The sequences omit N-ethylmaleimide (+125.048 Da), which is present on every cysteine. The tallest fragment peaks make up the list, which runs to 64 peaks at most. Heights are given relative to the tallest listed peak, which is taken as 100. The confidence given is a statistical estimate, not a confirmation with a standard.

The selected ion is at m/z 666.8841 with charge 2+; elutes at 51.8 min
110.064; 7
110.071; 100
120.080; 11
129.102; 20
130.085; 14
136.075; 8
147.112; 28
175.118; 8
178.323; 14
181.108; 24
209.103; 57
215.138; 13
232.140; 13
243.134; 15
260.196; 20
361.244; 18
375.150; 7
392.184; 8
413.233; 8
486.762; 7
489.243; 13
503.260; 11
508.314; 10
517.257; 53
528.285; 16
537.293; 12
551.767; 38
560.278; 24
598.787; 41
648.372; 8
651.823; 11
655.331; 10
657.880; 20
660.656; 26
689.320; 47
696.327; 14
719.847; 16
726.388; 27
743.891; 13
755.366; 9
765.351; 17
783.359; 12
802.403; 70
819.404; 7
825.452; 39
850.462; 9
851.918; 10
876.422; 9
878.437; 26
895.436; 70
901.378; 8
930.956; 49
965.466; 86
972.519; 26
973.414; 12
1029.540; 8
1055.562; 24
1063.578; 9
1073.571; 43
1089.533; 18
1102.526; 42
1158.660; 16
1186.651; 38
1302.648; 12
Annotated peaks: y1 +K = 147.11, y2 +L = 260.20, y3 +T = 361.24, y4 +F = 508.31, y7 +NEV = 850.46, y9 +NV = 1063.58, b6 = 726.39, b7 +V = 825.45, b7^2 = 413.23, b8 +F = 972.52, b8^2 = 486.76, b9 +T = 1073.57, b9^2 = 537.29, b10 +L = 1186.65, y1-H2O = 129.10, y1-NH3 = 130.09, b9-H2O = 1055.56, b9-H2O^2 = 528.29, a10 = 1158.66, p-H2O^2 = 657.88, Imm-F = 120.08
Best match: IRNVNEVFTLK
Posterior probability: 0.99
Other possibilities: none in contention
PTMs: none | Chemical formula: C60H101N17O17 | Precursor error: -1.9 ppm | Matched intensity: 28% | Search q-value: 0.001 | Neutral mass: 1331.754 Da | Order not shown by the fragments: I1-R2, N3-V4, N5-E6
Apparently also in the isolation window: HASTDALSLHYIEAGAEGR, charge 3, m/z 666.66; its peaks: y1 = 175.12, b2 = 209.10, y2 = 232.14, y5 = 489.24, y6 = 560.28, y7 = 689.32, b7 = 696.33, b8 = 783.36, y8 = 802.40, y9 = 965.47, y10 = 1102.53, y12 = 1302.65

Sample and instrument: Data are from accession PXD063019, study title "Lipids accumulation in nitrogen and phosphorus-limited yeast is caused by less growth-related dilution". Species listed for the study: Yarrowia lipolytica and Rhodotorula toruloides. Experimental condition: strain: IFO0880; material: cells; method: label-free data-dependent acquisition, Orbitrap Fusion Lumos. Digest: trypsin. Which fragmentation method? HCD.